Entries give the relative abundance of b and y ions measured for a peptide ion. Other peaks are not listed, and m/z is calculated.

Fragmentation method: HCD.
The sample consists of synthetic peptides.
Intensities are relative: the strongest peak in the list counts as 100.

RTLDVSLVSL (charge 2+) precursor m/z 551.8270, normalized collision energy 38
971.552; 6 = b9 / 884.520; 25 = b8 / 785.452; 100 = b7 / 672.367; 57 = b6
585.336; 11 = b5 / 486.267; 36 = b4 / 371.240; 2 = b3 / 336.687; 2 = b6^2+
219.134; 66 = y2 / 132.102; 35 = y1

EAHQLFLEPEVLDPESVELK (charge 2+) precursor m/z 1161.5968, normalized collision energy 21
1985.048; 2 = y17 / 1933.954; 2 = b17 / 1856.989; 5 = y16 / 1743.905; 16 = y15
1596.837; 13 = y14 / 1521.758; 28 = b13 / 1483.753; 25 = y13 / 1406.731; 7 = b12
1354.710; 91 = y12 / 1293.647; 6 = b11 / 1194.579; 4 = b10 / 1128.615; 4 = y10
1097.076; 4 = y19^2+ / 1088.544; 9 = b19^2+ / 1061.557; 27 = y18^2+ / 1032.002; 6 = b18^2+
1029.546; 8 = y9 / 968.484; 100 = b8 / 916.462; 11 = y8 / 839.441; 36 = b7
801.435; 58 = y7 / 726.357; 30 = b6 / 579.289; 31 = b5 / 575.340; 5 = y5
488.308; 2 = y4 / 466.204; 14 = b4 / 389.239; 6 = y3 / 338.146; 6 = b3
260.197; 6 = y2

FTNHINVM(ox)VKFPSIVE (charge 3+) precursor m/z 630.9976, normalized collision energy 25
1347.688; 1 = b11 / 1200.619; 2 = b10 / 1072.524; 18 = b9 / 1065.565; 1 = y9
973.456; 7 = b8 / 918.529; 4 = y8 / 872.466; 29 = b15^2+ / 872.459; 29 = y15^2+
826.421; 11 = b7 / 822.932; 100 = b14^2+ / 821.935; 1 = y14^2+ / 819.461; 6 = y7
766.390; 34 = b13^2+ / 727.352; 5 = b6 / 722.874; 2 = b12^2+ / 691.366; 1 = y6
674.348; 11 = b11^2+ / 613.309; 8 = b5 / 600.813; 2 = b10^2+ / 544.298; 3 = y5
536.766; 1 = b9^2+ / 533.286; 1 = y9^2+ / 500.225; 3 = b4 / 487.232; 2 = b8^2+
413.714; 1 = b7^2+ / 364.180; 1 = b6^2+ / 249.123; 1 = b2 / 247.129; 46 = y2
148.060; 73 = y1

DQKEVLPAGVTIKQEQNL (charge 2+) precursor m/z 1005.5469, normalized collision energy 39
1297.711; 6 = y12 / 973.531; 7 = y8 / 872.484; 7 = y7 / 759.400; 33 = y6
713.383; 16 = b6 / 631.305; 3 = y5 / 600.299; 31 = b5 / 501.230; 100 = b4
372.188; 22 = b3 / 246.145; 7 = y2 / 244.093; 52 = b2 / 132.102; 3 = y1

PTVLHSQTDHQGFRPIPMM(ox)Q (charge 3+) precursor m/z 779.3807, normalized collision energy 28
1220.591; 15 = y10 / 1120.041; 14 = y19^2+ / 1095.533; 15 = b19^2+ / 1092.533; 27 = y9
1035.511; 15 = y8 / 1022.015; 31 = b18^2+ / 1019.983; 23 = y17^2+ / 979.484; 41 = b9
963.441; 36 = y16^2+ / 907.968; 52 = b16^2+ / 851.426; 25 = b15^2+ / 851.395; 25 = y14^2+
802.900; 24 = b14^2+ / 732.342; 14 = y6 / 679.329; 14 = y11^2+ / 622.805; 18 = b11^2+
558.775; 16 = b10^2+ / 548.319; 36 = b5 / 522.205; 100 = y4 / 425.152; 12 = y3
411.260; 18 = b4 / 382.208; 13 = b7^2+ / 298.176; 61 = b3 / 294.112; 87 = y2
199.108; 60 = b2 / 147.076; 89 = y1

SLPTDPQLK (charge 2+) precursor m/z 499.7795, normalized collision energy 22
798.436; 24 = y7 / 701.383; 1 = y6 / 600.335; 1 = y5 / 514.251; 1 = b5
485.308; 3 = y4 / 456.263; 1 = y8^2+ / 399.721; 100 = y7^2+ / 298.176; 1 = b3
260.197; 1 = y2 / 201.123; 8 = b2 / 147.113; 1 = y1

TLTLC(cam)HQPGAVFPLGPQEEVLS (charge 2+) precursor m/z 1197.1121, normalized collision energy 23
1817.937; 2 = b17 / 1592.825; 13 = b15 / 1539.805; 5 = y15 / 1535.804; 28 = b14
1442.753; 1 = y14 / 1422.720; 1 = b13 / 1385.731; 1 = y13 / 1325.667; 100 = b12
1314.694; 4 = y12 / 1215.626; 35 = y11 / 1178.599; 51 = b11 / 1144.591; 42 = b21^2+
1090.046; 4 = y20^2+ / 1088.049; 61 = b20^2+ / 1079.530; 22 = b10 / 1068.557; 83 = y10
1039.522; 4 = y19^2+ / 1038.515; 25 = b19^2+ / 1008.493; 2 = b9 / 982.980; 2 = y18^2+
973.993; 6 = b18^2+ / 971.504; 2 = y9 / 951.472; 1 = b8 / 909.472; 4 = b17^2+
858.420; 20 = y8 / 854.419; 23 = b7 / 801.399; 12 = y7 / 768.406; 1 = b14^2+
726.360; 2 = b6 / 576.288; 1 = y5 / 447.245; 1 = y4 / 316.187; 1 = b3
219.134; 1 = y2

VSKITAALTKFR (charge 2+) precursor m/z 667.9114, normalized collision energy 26
1148.715; 4 = y10 / 1020.620; 49 = y9 / 907.536; 100 = y8 / 806.488; 30 = y7
784.493; 3 = b8 / 735.451; 25 = y6 / 671.409; 6 = b7 / 664.414; 15 = y5
618.377; 42 = y11^2+ / 600.372; 7 = b6 / 574.861; 53 = y10^2+ / 551.330; 13 = y4
529.334; 9 = b5 / 510.814; 6 = y9^2+ / 454.272; 3 = y8^2+ / 450.282; 4 = y3
428.287; 43 = b4 / 322.187; 5 = y2 / 315.203; 26 = b3 / 187.108; 4 = b2
175.119; 10 = y1

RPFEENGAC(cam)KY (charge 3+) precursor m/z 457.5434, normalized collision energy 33
830.379; 6 = b7 / 659.315; 33 = b5 / 598.265; 21 = y5 / 541.244; 8 = y4
530.272; 49 = b4 / 470.207; 44 = y3 / 401.230; 55 = b3 / 310.176; 25 = y2
271.126; 16 = y4^2+ / 254.161; 50 = b2 / 201.118; 5 = b3^2+ / 182.081; 100 = y1

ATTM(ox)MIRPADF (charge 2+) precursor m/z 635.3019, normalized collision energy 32
1198.559; 2 = y10 / 1104.518; 4 = b10 / 1097.512; 21 = y9 / 996.464; 36 = y8
989.491; 5 = b9 / 849.429; 100 = y7 / 821.401; 24 = b7 / 718.388; 60 = y6
665.300; 2 = b6 / 605.304; 71 = y5 / 552.762; 2 = b10^2+ / 552.216; 5 = b5
549.260; 12 = y9^2+ / 498.736; 9 = y8^2+ / 495.249; 4 = b9^2+ / 449.203; 40 = y4
421.175; 7 = b4 / 411.204; 1 = b7^2+ / 352.150; 2 = y3 / 281.113; 16 = y2
274.140; 3 = b3 / 173.092; 16 = b2 / 166.086; 18 = y1